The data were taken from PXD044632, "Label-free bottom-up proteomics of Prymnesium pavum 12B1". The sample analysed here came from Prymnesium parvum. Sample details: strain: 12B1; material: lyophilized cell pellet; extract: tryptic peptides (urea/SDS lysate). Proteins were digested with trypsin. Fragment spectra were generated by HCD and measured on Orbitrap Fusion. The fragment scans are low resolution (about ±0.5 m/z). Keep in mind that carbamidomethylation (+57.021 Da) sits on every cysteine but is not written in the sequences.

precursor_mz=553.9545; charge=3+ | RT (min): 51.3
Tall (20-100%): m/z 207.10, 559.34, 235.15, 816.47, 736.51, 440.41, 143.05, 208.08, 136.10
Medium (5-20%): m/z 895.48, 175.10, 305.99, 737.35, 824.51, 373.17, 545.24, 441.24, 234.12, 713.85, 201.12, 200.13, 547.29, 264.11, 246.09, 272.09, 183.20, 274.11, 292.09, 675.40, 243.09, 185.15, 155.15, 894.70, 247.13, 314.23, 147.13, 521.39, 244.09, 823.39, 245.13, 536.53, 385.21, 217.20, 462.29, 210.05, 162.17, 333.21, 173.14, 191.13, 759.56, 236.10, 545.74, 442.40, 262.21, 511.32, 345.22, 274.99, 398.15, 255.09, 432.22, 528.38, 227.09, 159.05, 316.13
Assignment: SFAAQNFASPAKPAPR, almost certain, 99%
Precursor error: -6.8 ppm
Bonds covered: 10 of 15
Source protein: Proteophosphoglycan ppg4 (AB1Y20_007543, A0AB34IXA5)
Taxon: Prymnesium parvum
Explained peaks:
175.10: y1
272.09: y2
440.41: y4
736.51: y7
823.39: y8
894.70: y9
521.39: y10++
235.15: b2
305.99: b3
511.32: b10++
255.09: y2-NH3
217.20: b2-H2O
207.10: a2
737.35: y7 isotope